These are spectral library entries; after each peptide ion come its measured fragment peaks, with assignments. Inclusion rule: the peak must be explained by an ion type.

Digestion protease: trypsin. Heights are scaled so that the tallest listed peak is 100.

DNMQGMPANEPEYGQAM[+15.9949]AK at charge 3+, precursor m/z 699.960
199.108 17 EP-CO internal
212.067 9 b2-H2O+
226.083 12 NE-H2O internal
227.103 26 EP internal
230.077 43 b2+
244.093 14 NE internal
260.106 9 MQ internal
283.140 40 PAN internal
317.128 12 MQG internal
361.117 14 b3+
365.185 11 y3+
372.223 8 y4-CH4SO+
412.182 66 PANE internal
436.222 18 y4+
505.734 38 y9++
529.171 19 b5-NH3+
546.197 17 b5+
557.304 18 y6-CH4SO+
564.282 10 y5+
621.306 50 y6+
638.278 9 PANEPE internal
660.213 30 b6-NH3+
677.237 15 b6+
711.323 21 y13++
720.369 23 y7-CH4SO+
784.367 48 y7+
913.404 20 y8+
946.463 45 y9-CH4SO+
1010.461 100 y9+
How sure: 99%